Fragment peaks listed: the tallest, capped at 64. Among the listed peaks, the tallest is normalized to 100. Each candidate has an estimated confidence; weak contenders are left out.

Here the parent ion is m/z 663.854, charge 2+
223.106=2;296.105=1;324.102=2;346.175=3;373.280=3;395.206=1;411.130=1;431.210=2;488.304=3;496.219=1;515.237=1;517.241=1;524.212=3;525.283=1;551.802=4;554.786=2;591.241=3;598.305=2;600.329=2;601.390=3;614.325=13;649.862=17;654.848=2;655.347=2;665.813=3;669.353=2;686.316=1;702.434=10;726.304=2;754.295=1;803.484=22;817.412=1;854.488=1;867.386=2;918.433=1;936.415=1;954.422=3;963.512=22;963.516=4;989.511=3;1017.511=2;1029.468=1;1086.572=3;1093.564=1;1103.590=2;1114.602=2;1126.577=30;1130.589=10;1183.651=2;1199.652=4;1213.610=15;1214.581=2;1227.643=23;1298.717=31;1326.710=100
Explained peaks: 373.280 y3; 488.304 y4; 601.390 y5; 702.434 y6; 803.484 y7; 963.516 y8; 1126.577 y9; 1213.610 y10; 524.212 b4; 726.304 b6; 954.422 b8; 554.786 y9-18^2+; 598.305 y10-18^2+; 346.175 b3-18; 936.415 b8-18; 496.219 a4; 654.848 p-18^2+; 411.130 SYC[+57.0215] internal; 431.210 TTLD internal; 655.347 p-18^2+ 13C
Top hit: ISYC[+57.0215]TTLDILK - strong, 90%
Mods: carbamidomethylation on C4; Monoisotopic mass: 1325.6901 Da; From protein: Aminotransferase (Amuc_1589, B2ULM2); Residues: 365-375; Species: Akkermansia muciniphila; Neutral mass: 1325.693 Da; Residues whose order the peaks leave open: I9-K11

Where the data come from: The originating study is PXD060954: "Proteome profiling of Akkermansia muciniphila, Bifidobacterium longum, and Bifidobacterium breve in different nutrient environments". The sample was prepared from Akkermansia muciniphila ATCC BAA-835. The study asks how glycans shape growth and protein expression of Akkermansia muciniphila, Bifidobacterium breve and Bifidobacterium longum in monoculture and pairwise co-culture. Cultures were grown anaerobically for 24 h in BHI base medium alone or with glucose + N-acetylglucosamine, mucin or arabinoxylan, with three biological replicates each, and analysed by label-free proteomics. Sample conditions: strain: ATCC BAA-835; treatment: monoculture; medium: BHI base medium; material: cell pellet; time: 24 h. Proteins were digested with trypsin. Instrument | timsTOF Pro.